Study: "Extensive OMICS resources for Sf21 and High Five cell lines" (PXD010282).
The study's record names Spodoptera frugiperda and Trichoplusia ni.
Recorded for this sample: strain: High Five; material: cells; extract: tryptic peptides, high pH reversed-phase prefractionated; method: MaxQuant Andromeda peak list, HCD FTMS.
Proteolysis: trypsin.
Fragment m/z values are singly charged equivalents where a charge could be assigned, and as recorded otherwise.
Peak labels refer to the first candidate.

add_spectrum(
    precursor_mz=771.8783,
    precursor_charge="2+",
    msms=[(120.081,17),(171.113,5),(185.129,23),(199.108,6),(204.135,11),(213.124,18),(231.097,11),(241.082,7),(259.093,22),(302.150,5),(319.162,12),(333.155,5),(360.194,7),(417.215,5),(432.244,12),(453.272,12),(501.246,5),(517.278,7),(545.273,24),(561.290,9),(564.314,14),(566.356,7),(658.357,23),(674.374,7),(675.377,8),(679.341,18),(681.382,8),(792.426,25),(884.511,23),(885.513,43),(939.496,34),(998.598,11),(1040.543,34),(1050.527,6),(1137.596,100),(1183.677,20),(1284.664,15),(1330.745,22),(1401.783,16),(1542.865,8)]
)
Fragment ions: y9 (1137.60), y8 (1040.54), y7 (939.50), y6 (792.43), b2 (259.09), y5 (679.34), imm. F (120.08), y10 (1284.66), y4 (564.31), a2 (231.10), b2-H2O (241.08), int. PT (199.11), int. PT-CO (171.11)
ID: EEFPTFIDEFIR (confident, 99%)
PTMs: none; Elemental formula: C73H103N15O22; Error: +1.2 ppm; Explained intensity: 46%; Cleavages seen: 7 of 11; Observed mass: 1541.742 Da; Order not shown by the fragments: E9-R12